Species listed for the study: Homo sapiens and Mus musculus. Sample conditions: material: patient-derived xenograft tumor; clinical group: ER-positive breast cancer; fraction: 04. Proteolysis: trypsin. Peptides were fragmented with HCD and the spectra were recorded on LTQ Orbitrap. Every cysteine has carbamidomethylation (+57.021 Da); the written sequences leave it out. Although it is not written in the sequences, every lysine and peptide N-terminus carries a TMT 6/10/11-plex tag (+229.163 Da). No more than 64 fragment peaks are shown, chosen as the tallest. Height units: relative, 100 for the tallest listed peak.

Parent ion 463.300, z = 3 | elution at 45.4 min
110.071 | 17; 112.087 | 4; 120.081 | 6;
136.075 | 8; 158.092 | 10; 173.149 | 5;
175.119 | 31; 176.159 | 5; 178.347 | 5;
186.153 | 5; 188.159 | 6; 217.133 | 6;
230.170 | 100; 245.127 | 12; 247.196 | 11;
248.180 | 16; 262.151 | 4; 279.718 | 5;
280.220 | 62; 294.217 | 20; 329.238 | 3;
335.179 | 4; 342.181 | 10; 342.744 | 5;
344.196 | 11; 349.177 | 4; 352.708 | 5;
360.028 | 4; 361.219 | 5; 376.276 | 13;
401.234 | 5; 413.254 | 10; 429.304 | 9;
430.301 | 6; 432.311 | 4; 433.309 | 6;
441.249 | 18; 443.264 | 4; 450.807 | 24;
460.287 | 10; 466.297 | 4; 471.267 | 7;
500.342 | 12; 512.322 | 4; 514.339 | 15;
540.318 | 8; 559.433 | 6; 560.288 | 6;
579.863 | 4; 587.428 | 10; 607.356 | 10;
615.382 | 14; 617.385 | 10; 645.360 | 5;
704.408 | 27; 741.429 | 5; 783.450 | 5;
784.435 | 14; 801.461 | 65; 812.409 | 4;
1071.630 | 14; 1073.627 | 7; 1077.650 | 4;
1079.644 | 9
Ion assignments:
175.12 → y1 +R
262.15 → y2 +S
361.22 → y3 +V
460.29 → y4 +V
607.36 → y5 +F
704.41 → y6 +P
352.71 → y6^2
801.46 → y7 +P
401.23 → y7^2
587.43 → b1 +K
294.22 → b1^2
342.74 → b2^2 +P
514.34 → b5^2 +PFV
158.09 → y1-NH3
245.13 → y2-NH3
344.20 → y3-NH3
443.26 → y4-NH3
783.45 → y7-H2O
784.44 → y7-NH3
559.43 → a1
342.18 → int PPF
441.25 → int PPFV
540.32 → int PPFVV
112.09 → R-NH3 immonium
120.08 → F immonium
230.17 → whole tag
Possible peptides:
1) KPPFVVSR | 99%
PTMs: only the fixed ones
Matched intensity: 55%
Residues whose order the peaks leave open: none